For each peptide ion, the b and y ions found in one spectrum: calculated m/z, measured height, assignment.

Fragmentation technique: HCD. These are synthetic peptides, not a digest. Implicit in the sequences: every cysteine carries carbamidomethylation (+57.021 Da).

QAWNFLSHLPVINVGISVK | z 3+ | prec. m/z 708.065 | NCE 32
moz: 1025.635 rel: 100 id: y10+
moz: 716.430 rel: 29 id: y7+
moz: 513.321 rel: 25 id: y10++
moz: 503.319 rel: 24 id: y5+
moz: 200.103 rel: 15 id: b2+
moz: 333.213 rel: 13 id: y3+
moz: 602.387 rel: 13 id: y6+
moz: 962.046 rel: 12 id: y17++
moz: 928.583 rel: 10 id: y9+
moz: 147.113 rel: 9 id: y1+
moz: 1138.719 rel: 9 id: y11+
moz: 869.007 rel: 7 id: y16++
moz: 492.738 rel: 7 id: b8++
moz: 811.985 rel: 6 id: y15++
moz: 738.451 rel: 5 id: y14++
moz: 386.182 rel: 5 id: b3+
moz: 681.909 rel: 5 id: y13++
moz: 246.181 rel: 5 id: y2+
moz: 569.863 rel: 4 id: y11++
moz: 1275.778 rel: 4 id: y12+
moz: 997.565 rel: 4 id: y18++
moz: 1097.553 rel: 3 id: b9+
moz: 446.297 rel: 3 id: y4+
moz: 984.469 rel: 2 id: b8+
moz: 549.280 rel: 1 id: b9++
moz: 847.410 rel: 1 id: b7+
moz: 1362.810 rel: 1 id: y13+
moz: 500.225 rel: 1 id: b4+

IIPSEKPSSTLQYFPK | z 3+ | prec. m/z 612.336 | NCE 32
moz: 804.917 rel: 100 id: y14++
moz: 1167.604 rel: 87 id: y10+
moz: 244.166 rel: 72 id: y2+
moz: 227.175 rel: 35 id: b2+
moz: 756.391 rel: 28 id: y13++
moz: 682.356 rel: 20 id: y5+
moz: 648.353 rel: 17 id: y11++
moz: 391.234 rel: 16 id: y3+
moz: 554.297 rel: 15 id: y4+
moz: 795.440 rel: 9 id: y6+
moz: 584.306 rel: 7 id: y10++
moz: 896.488 rel: 6 id: y7+
moz: 147.113 rel: 6 id: y1+
moz: 1070.552 rel: 6 id: y9+
moz: 712.875 rel: 5 id: y12++
moz: 983.520 rel: 5 id: y8+
moz: 1295.699 rel: 4 id: y11+
moz: 1424.742 rel: 2 id: y12+
moz: 341.682 rel: 2 id: y5++
moz: 398.224 rel: 1 id: y6++
moz: 1511.774 rel: 1 id: y13+
moz: 861.459 rel: 1 id: y15++
moz: 277.652 rel: 1 id: y4++

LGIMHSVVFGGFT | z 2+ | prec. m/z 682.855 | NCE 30
moz: 1098.576 rel: 100 id: b11+
moz: 837.465 rel: 71 id: b8+
moz: 267.134 rel: 42 id: y2+
moz: 738.397 rel: 40 id: b7+
moz: 984.534 rel: 33 id: b9+
moz: 120.066 rel: 33 id: y1+
moz: 639.328 rel: 29 id: b6+
moz: 1041.555 rel: 17 id: b10+
moz: 552.296 rel: 16 id: b5+
moz: 528.245 rel: 11 id: y5+
moz: 1245.645 rel: 9 id: b12+
moz: 549.792 rel: 7 id: b11++
moz: 284.197 rel: 7 id: b3+
moz: 492.770 rel: 6 id: b9++
moz: 521.281 rel: 5 id: b10++
moz: 627.314 rel: 4 id: y6+
moz: 171.113 rel: 4 id: b2+
moz: 324.155 rel: 3 id: y3+
moz: 415.237 rel: 3 id: b4+
moz: 369.702 rel: 3 id: b7++

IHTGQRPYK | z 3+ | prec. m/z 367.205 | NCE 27
moz: 425.233 rel: 100 id: y7++
moz: 493.762 rel: 76 id: y8++
moz: 251.150 rel: 43 id: b2+
moz: 374.709 rel: 21 id: y6++
moz: 748.410 rel: 13 id: y6+
moz: 849.458 rel: 11 id: y7+
moz: 477.251 rel: 11 id: b8++
moz: 147.113 rel: 9 id: y1+
moz: 407.229 rel: 9 id: y3+

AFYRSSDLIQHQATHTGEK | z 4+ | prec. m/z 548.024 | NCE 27
moz: 706.684 rel: 100 id: y18+++
moz: 504.746 rel: 71 id: y9++
moz: 625.318 rel: 58 id: y11++
moz: 940.452 rel: 56 id: b8+
moz: 827.368 rel: 55 id: b7+
moz: 219.113 rel: 47 id: b2+
moz: 568.776 rel: 43 id: y10++
moz: 571.283 rel: 39 id: y5+
moz: 454.909 rel: 32 id: y12+++
moz: 434.225 rel: 29 id: y4+
moz: 147.113 rel: 22 id: y1+
moz: 681.860 rel: 20 id: y12++
moz: 681.661 rel: 17 id: b18+++
moz: 712.341 rel: 17 id: b6+
moz: 743.368 rel: 16 id: y7+
moz: 414.188 rel: 9 id: b7++
moz: 871.427 rel: 8 id: y8+
moz: 672.331 rel: 8 id: y6+
moz: 1053.536 rel: 7 id: b9+
moz: 470.730 rel: 6 id: b8++
moz: 286.145 rel: 6 id: y5++
moz: 603.306 rel: 6 id: y16+++
moz: 436.217 rel: 5 id: y8++

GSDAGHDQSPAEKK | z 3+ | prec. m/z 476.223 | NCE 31
moz: 641.805 rel: 100 id: y12++
moz: 584.291 rel: 84 id: y11++
moz: 572.340 rel: 50 id: y5+
moz: 275.208 rel: 41 id: y2+
moz: 147.113 rel: 38 id: y1+
moz: 548.773 rel: 37 id: y10++
moz: 286.674 rel: 34 id: y5++
moz: 902.458 rel: 32 id: y8+
moz: 520.262 rel: 30 id: y9++
moz: 145.061 rel: 16 id: b2+
moz: 260.088 rel: 9 id: b3+
moz: 404.250 rel: 9 id: y3+

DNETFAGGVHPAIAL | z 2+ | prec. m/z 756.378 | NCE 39
moz: 230.077 rel: 100 id: b2+
moz: 484.313 rel: 23 id: y5+
moz: 359.120 rel: 22 id: b3+
moz: 132.102 rel: 15 id: y1+
moz: 203.139 rel: 15 id: y2+
moz: 905.520 rel: 13 id: y10+
moz: 621.372 rel: 11 id: y6+
moz: 834.483 rel: 11 id: y9+
moz: 460.167 rel: 7 id: b4+
moz: 1052.589 rel: 7 id: y11+
moz: 316.223 rel: 5 id: y3+
moz: 1153.636 rel: 3 id: y12+

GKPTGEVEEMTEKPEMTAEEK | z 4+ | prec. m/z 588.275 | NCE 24
moz: 646.806 rel: 100 id: y11++
moz: 712.326 rel: 85 id: y12++
moz: 776.847 rel: 82 id: y13++
moz: 570.288 rel: 37 id: b6+
moz: 841.368 rel: 35 id: y14++
moz: 669.357 rel: 33 id: b7+
moz: 186.124 rel: 26 id: b2+
moz: 722.326 rel: 22 id: y19+++
moz: 934.419 rel: 19 id: y8+
moz: 798.399 rel: 19 id: b8+
moz: 927.442 rel: 18 id: b9+
moz: 596.282 rel: 17 id: y10++
moz: 531.760 rel: 14 id: y9++
moz: 464.225 rel: 11 id: b9++
moz: 399.703 rel: 11 id: b8++
moz: 577.283 rel: 10 id: y5+
moz: 475.220 rel: 9 id: y12+++
moz: 276.155 rel: 6 id: y2+
moz: 335.182 rel: 6 id: b7++
moz: 476.235 rel: 6 id: y4+
moz: 467.713 rel: 5 id: y8++
moz: 431.539 rel: 5 id: y11+++
moz: 821.885 rel: 5 id: b15++
moz: 708.323 rel: 4 id: y6+
moz: 285.648 rel: 3 id: b6++
moz: 890.903 rel: 3 id: y15++
moz: 289.145 rel: 3 id: y5++
moz: 384.224 rel: 3 id: b4+
moz: 594.271 rel: 3 id: y15+++
moz: 561.248 rel: 3 id: y14+++
moz: 529.745 rel: 3 id: b10++
moz: 1062.514 rel: 2 id: y9+
moz: 887.405 rel: 2 id: b16++
moz: 147.113 rel: 2 id: y1+
moz: 405.198 rel: 2 id: y3+
moz: 1058.482 rel: 2 id: b10+
moz: 983.935 rel: 2 id: y17++
moz: 441.246 rel: 2 id: b5+
moz: 580.269 rel: 2 id: b11++
moz: 837.366 rel: 1 id: y7+
moz: 518.234 rel: 1 id: y13+++
moz: 354.665 rel: 1 id: y6++
moz: 1034.458 rel: 1 id: y18++
moz: 937.929 rel: 1 id: b17++
moz: 708.837 rel: 1 id: b13++
moz: 203.103 rel: 1 id: y3++
moz: 1292.604 rel: 1 id: y11+
moz: 1191.556 rel: 1 id: y10+
moz: 973.448 rel: 1 id: b18++
moz: 955.424 rel: 1 id: y16++
moz: 1288.573 rel: 1 id: b12+
moz: 238.621 rel: 1 id: y4++
moz: 283.176 rel: 1 id: b3+
moz: 1159.530 rel: 1 id: b11+

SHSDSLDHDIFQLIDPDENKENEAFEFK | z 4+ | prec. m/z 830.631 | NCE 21
moz: 798.862 rel: 100 id: y13++
moz: 862.400 rel: 55 id: b15++
moz: 748.344 rel: 51 id: b13++
moz: 691.802 rel: 47 id: b12++
moz: 912.918 rel: 33 id: y15++
moz: 1033.489 rel: 32 id: y17++
moz: 554.239 rel: 31 id: b10++
moz: 225.098 rel: 30 id: b2+
moz: 856.376 rel: 27 id: y14++
moz: 1032.475 rel: 25 id: y26+++
moz: 804.886 rel: 23 id: b14++
moz: 497.697 rel: 22 id: b9++
moz: 627.773 rel: 21 id: b11++
moz: 969.460 rel: 20 id: y16++
moz: 692.823 rel: 18 id: y11++
moz: 1107.023 rel: 16 id: y18++
moz: 294.181 rel: 10 id: y2+
moz: 440.183 rel: 5 id: b8++
moz: 860.075 rel: 4 id: y21+++
moz: 1163.566 rel: 4 id: y19++
moz: 742.300 rel: 4 id: b7+
moz: 738.351 rel: 4 id: y18+++
moz: 968.440 rel: 3 id: b17++
moz: 1013.457 rel: 3 id: y8+
moz: 1009.448 rel: 3 id: b26+++
moz: 312.130 rel: 3 id: b3+
moz: 1003.465 rel: 3 id: y25+++
moz: 689.329 rel: 3 id: y17+++
moz: 1221.079 rel: 3 id: y20++
moz: 1254.539 rel: 2 id: b11+
moz: 147.113 rel: 2 id: y1+
moz: 884.415 rel: 2 id: y7+
moz: 641.329 rel: 2 id: y5+
moz: 427.157 rel: 2 id: b4+
moz: 965.122 rel: 2 id: y24+++
moz: 571.280 rel: 2 id: y9++
moz: 423.224 rel: 2 id: y3+
moz: 770.372 rel: 1 id: y6+
moz: 994.386 rel: 1 id: b9+
moz: 814.388 rel: 1 id: y20+++
moz: 532.911 rel: 1 id: y13+++
moz: 1596.718 rel: 1 id: y13+
moz: 776.046 rel: 1 id: y19+++
moz: 570.292 rel: 1 id: y4+
moz: 966.434 rel: 1 id: b25+++
moz: 917.411 rel: 1 id: b24+++
moz: 879.359 rel: 1 id: b8+

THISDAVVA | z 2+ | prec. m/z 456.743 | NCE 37
moz: 625.294 rel: 100 id: b6+
moz: 239.114 rel: 80 id: b2+
moz: 352.198 rel: 53 id: b3+
moz: 189.123 rel: 43 id: y2+
moz: 554.257 rel: 37 id: b5+
moz: 724.362 rel: 31 id: b7+
moz: 439.230 rel: 6 id: b4+

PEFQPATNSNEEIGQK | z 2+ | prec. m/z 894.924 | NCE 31
moz: 227.103 rel: 100 id: b2+
moz: 1287.618 rel: 95 id: y12+
moz: 374.171 rel: 56 id: b3+
moz: 502.230 rel: 53 id: b4+
moz: 332.193 rel: 27 id: y3+
moz: 644.312 rel: 18 id: y12++
moz: 445.277 rel: 15 id: y4+
moz: 1119.528 rel: 14 id: y10+
moz: 904.437 rel: 11 id: y8+
moz: 1018.480 rel: 10 id: y9+
moz: 574.320 rel: 9 id: y5+
moz: 147.113 rel: 8 id: y1+
moz: 1190.565 rel: 7 id: y11+
moz: 817.405 rel: 6 id: y7+
moz: 703.362 rel: 4 id: y6+
moz: 599.282 rel: 4 id: b5+
moz: 1562.745 rel: 4 id: y14+
moz: 670.320 rel: 3 id: b6+
moz: 771.367 rel: 3 id: b7+
moz: 1344.570 rel: 3 id: b12+
moz: 275.171 rel: 3 id: y2+
moz: 1415.676 rel: 2 id: y13+
moz: 972.442 rel: 2 id: b9+
moz: 708.342 rel: 1 id: y13++
moz: 885.410 rel: 1 id: b8+

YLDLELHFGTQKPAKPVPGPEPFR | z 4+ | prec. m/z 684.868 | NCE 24
moz: 820.773 rel: 100 id: y22+++
moz: 400.208 rel: 62 id: y7++
moz: 277.155 rel: 34 id: b2+
moz: 799.410 rel: 33 id: y7+
moz: 646.362 rel: 26 id: y12++
moz: 392.182 rel: 26 id: b3+
moz: 858.467 rel: 19 id: y23+++
moz: 782.430 rel: 18 id: y21+++
moz: 744.736 rel: 18 id: y20+++
moz: 664.027 rel: 17 id: y18+++
moz: 995.531 rel: 15 id: y9+
moz: 995.536 rel: 15 id: y18++
moz: 969.528 rel: 14 id: b17++
moz: 701.721 rel: 13 id: y19+++
moz: 323.171 rel: 8 id: y5++
moz: 645.336 rel: 8 id: y5+
moz: 419.240 rel: 8 id: y3+
moz: 927.007 rel: 8 id: y17++
moz: 853.473 rel: 7 id: y16++
moz: 646.688 rel: 6 id: b17+++
moz: 634.308 rel: 6 id: b5+
moz: 618.340 rel: 5 id: y17+++
moz: 175.119 rel: 5 id: y1+
moz: 774.438 rel: 5 id: y14++
moz: 871.467 rel: 4 id: b15++
moz: 884.451 rel: 4 id: b7+
moz: 898.478 rel: 4 id: y8+
moz: 723.375 rel: 4 id: b12++
moz: 562.317 rel: 4 id: y10++
moz: 710.409 rel: 3 id: y13++
moz: 747.392 rel: 3 id: b6+
moz: 550.310 rel: 3 id: y15+++
moz: 505.266 rel: 2 id: b4+
moz: 659.327 rel: 2 id: b11++
moz: 431.243 rel: 2 id: y12+++
moz: 569.318 rel: 2 id: y16+++
moz: 595.298 rel: 2 id: b10++
moz: 548.283 rel: 2 id: y4+
moz: 498.269 rel: 1 id: y9++

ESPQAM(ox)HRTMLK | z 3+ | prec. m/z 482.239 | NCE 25
moz: 614.818 rel: 100 id: y10++
moz: 502.262 rel: 20 id: y8++
moz: 566.292 rel: 14 id: y9++
moz: 217.082 rel: 10 id: b2+
moz: 466.744 rel: 9 id: y7++
moz: 147.113 rel: 6 id: y1+
moz: 649.803 rel: 6 id: b11++
moz: 658.334 rel: 4 id: y11++
moz: 393.226 rel: 3 id: y6++
moz: 477.217 rel: 2 id: b8++
moz: 593.261 rel: 2 id: b10++

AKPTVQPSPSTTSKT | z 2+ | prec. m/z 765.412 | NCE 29
moz: 665.846 rel: 100 id: y13++
moz: 905.457 rel: 47 id: y9+
moz: 1330.685 rel: 26 id: y13+
moz: 721.373 rel: 17 id: y7+
moz: 200.139 rel: 13 id: b2+
moz: 625.367 rel: 9 id: b6+
moz: 1033.516 rel: 8 id: y10+
moz: 1132.584 rel: 7 id: y11+
moz: 497.308 rel: 6 id: b5+
moz: 729.894 rel: 5 id: y14++
moz: 436.240 rel: 5 id: y4+
moz: 248.160 rel: 5 id: y2+
moz: 809.452 rel: 4 id: b8+
moz: 1233.632 rel: 4 id: y12+
moz: 1282.664 rel: 4 id: b13+
moz: 705.883 rel: 4 id: b14++
moz: 335.193 rel: 4 id: y3+
moz: 808.405 rel: 3 id: y8+
moz: 1195.632 rel: 3 id: b12+
moz: 398.240 rel: 3 id: b4+
moz: 1094.584 rel: 2 id: b11+
moz: 537.288 rel: 2 id: y5+
moz: 566.796 rel: 1 id: y11++
moz: 297.192 rel: 1 id: b3+
moz: 624.320 rel: 1 id: y6+
moz: 993.536 rel: 1 id: b10+
moz: 617.320 rel: 1 id: y12++
moz: 453.232 rel: 1 id: y9++
moz: 517.262 rel: 1 id: y10++
moz: 120.066 rel: 1 id: y1+